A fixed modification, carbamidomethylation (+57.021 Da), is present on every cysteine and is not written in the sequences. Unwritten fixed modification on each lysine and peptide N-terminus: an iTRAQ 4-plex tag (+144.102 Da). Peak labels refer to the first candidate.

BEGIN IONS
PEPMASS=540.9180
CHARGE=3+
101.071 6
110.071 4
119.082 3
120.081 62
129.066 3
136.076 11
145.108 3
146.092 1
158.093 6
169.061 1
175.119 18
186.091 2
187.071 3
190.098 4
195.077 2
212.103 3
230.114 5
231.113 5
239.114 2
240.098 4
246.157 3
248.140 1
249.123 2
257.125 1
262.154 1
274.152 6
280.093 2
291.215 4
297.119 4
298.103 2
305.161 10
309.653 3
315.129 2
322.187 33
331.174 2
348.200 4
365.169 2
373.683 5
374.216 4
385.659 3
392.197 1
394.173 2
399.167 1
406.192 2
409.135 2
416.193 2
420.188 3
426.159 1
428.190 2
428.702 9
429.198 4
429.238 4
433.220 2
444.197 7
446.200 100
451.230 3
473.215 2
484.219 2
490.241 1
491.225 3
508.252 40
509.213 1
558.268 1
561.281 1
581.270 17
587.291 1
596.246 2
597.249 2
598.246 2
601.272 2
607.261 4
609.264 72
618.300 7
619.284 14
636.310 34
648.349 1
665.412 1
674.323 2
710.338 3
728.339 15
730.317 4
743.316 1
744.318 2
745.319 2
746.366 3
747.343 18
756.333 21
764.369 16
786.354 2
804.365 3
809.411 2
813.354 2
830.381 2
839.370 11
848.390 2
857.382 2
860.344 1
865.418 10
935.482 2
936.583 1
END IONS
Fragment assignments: {"175.12": "y1 +R", "322.19": "y2 +F", "451.23": "y3 +E", "508.25": "y4 +G", "636.31": "y5 +Q", "764.37": "y6 +Q", "865.42": "y7 +T", "274.15": "b1 +E", "331.17": "b2 +G", "446.20": "b3 +D", "609.26": "b4 +Y", "756.33": "b5 +F", "857.38": "b6 +T", "158.09": "y1-NH3", "305.16": "y2-NH3", "433.22": "y3-H2O", "490.24": "y4-H2O", "491.23": "y4-NH3", "618.30": "y5-H2O", "619.28": "y5-NH3", "309.65": "y5-H2O++", "747.34": "y6-NH3", "373.68": "y6-H2O++", "848.39": "y7-NH3", "428.19": "b3-H2O", "839.37": "b6-H2O", "246.16": "a1", "581.27": "a4", "728.34": "a5", "169.06": "int(GE-H2O)", "187.07": "int(GE)", "212.10": "int(TQ-H2O)", "230.11": "int(TQ)", "231.11": "int(FT-H2O)", "249.12": "int(FT)", "257.13": "int(QQ)", "297.12": "int(QGE-H2O)", "315.13": "int(QGE)", "101.07": "immonium Q", "120.08": "immonium F", "136.08": "immonium Y", "145.11": "cleaved tag"}
Possible sequences:
1. EGDYFTQQGEFR (0.99)
Mods: only the fixed ones; Elemental formula: C69[13C]3H101N18[15N]O24; Calculated mass: 1619.7338 Da; Intensity explained: 80%; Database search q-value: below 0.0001; From protein: Dolichyl-diphosphooligosaccharide--protein glycosyltransferase subunit STT3B (Stt3b, Q3TDQ1); Protein positions: 689-700; Species: Mus musculus; Neutral mass: 1619.732 Da

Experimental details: Organism: Mus musculus. Recorded for this sample: material: sperm; itraq mix: Cmtm4 knockout and wild type. Proteins were proteolysed with trypsin. Instrument for these spectra: Q Exactive.